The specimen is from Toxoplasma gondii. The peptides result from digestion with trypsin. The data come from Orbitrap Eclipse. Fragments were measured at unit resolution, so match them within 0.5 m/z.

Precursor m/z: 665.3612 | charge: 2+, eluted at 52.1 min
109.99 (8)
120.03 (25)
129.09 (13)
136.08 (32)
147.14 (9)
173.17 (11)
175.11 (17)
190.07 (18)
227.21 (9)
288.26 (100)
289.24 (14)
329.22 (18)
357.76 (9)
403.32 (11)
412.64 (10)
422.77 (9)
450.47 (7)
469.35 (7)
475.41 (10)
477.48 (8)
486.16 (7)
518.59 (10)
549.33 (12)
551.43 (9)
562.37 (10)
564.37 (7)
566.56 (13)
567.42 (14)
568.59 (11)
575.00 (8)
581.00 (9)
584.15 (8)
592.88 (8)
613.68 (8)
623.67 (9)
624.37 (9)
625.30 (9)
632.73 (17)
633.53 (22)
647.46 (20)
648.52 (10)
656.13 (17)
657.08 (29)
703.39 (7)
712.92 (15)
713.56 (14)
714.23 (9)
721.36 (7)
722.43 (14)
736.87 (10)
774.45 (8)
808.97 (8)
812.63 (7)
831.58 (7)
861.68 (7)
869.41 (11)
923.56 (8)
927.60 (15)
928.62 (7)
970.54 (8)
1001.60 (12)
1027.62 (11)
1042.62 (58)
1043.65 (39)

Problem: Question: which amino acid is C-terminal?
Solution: Arginine, R.

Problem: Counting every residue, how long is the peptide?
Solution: Number of residues: 12.

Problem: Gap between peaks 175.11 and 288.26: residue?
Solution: Between the peaks lies a gap of 113.15, matching leucine or isoleucine (L/I), for which the residue mass is 113.08.

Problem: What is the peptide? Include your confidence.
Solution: RGDGLLTVDDLR
Posterior probability: 99%

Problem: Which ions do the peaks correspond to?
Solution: 129.09 [a1] | 175.11 [y1] | 288.26 [y2] | 329.22 [b3] | 403.32 [y3] | 713.56 [b7] | 812.63 [b8] | 831.58 [y7] | 927.60 [b9] | 928.62 [b9 13C] | 1001.60 [y9] | 1042.62 [b10] | 1043.65 [b10 13C]

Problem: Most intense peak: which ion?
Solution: The signal at m/z 288.26 is annotated y2: the last 2 residues (LR), charge 1+.